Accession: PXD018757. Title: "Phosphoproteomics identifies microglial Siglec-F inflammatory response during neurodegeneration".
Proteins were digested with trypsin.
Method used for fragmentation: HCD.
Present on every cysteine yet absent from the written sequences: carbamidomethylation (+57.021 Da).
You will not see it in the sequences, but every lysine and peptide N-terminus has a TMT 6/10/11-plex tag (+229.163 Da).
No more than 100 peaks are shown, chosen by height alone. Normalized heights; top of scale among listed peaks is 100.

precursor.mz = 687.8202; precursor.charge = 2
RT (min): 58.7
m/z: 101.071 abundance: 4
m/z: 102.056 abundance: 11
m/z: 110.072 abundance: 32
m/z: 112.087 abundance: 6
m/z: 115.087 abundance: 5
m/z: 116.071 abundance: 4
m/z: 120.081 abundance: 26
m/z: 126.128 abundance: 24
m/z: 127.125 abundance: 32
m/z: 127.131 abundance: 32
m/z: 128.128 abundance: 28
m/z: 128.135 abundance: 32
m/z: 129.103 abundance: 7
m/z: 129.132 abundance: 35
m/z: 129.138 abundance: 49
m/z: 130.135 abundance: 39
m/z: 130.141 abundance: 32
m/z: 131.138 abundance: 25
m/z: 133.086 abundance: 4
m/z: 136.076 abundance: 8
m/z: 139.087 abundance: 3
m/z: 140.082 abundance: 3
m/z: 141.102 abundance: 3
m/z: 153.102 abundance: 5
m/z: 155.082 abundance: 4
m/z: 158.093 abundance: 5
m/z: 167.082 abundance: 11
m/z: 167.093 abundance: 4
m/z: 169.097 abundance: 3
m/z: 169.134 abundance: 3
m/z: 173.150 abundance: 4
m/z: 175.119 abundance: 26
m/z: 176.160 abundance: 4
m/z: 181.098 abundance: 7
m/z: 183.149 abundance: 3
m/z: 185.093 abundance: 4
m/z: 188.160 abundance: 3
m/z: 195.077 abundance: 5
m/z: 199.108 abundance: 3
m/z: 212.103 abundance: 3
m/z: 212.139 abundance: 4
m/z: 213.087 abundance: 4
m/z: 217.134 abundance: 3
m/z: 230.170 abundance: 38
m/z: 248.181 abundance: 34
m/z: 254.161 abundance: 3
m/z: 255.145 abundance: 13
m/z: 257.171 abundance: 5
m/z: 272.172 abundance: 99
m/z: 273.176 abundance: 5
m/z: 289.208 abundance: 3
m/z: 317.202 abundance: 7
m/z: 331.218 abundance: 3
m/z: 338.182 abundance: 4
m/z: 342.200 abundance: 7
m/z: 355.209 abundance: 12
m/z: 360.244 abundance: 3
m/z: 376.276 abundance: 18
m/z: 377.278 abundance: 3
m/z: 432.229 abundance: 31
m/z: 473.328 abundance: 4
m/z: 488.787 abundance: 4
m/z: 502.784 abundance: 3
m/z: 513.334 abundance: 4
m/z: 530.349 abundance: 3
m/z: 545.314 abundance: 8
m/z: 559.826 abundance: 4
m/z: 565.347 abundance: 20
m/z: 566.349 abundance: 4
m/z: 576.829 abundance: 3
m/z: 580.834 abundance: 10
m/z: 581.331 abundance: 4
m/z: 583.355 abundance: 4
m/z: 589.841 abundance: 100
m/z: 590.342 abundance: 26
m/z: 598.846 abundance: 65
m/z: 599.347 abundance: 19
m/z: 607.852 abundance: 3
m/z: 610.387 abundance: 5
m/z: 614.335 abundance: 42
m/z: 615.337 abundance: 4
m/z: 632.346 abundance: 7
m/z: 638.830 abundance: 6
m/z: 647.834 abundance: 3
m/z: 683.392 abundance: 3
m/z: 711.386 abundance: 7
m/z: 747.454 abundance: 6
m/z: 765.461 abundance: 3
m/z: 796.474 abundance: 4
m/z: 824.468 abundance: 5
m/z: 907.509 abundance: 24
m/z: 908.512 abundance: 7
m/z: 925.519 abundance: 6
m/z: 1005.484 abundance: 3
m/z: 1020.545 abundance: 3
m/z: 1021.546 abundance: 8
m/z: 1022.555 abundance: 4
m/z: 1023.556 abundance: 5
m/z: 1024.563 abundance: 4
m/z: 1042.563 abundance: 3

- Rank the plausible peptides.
  SDIS(ph)PLT(ph)PR
P(correct): 0.99

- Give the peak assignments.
  175.119: y1; 272.172: y2; 317.202: b1; 432.229: b2; 545.314: b3; 158.093: y1-NH3; 254.161: y2-H2O; 255.145: y2-NH3; 355.209: y3-H3PO4; 565.347: y5-H3PO4; 614.335: b4-H3PO4; 711.386: b5-H3PO4; 824.468: b6-H3PO4; 1005.484: b7-H3PO4; 289.208: a1; 638.830: p-H3PO4^2; 112.087: immonium R-NH3; 230.170: tag ion; 126.128: reporter; 127.125: reporter; 127.131: reporter; 128.128: reporter; 128.135: reporter; 129.132: reporter; 129.138: reporter; 130.135: reporter; 130.141: reporter; 131.138: reporter; 273.176: y2 13C; 566.349: y5-H3PO4 13C; 615.337: b4-H3PO4 13C

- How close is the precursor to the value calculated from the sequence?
  A theoretical m/z of 687.8171 puts the error at +4.5 ppm.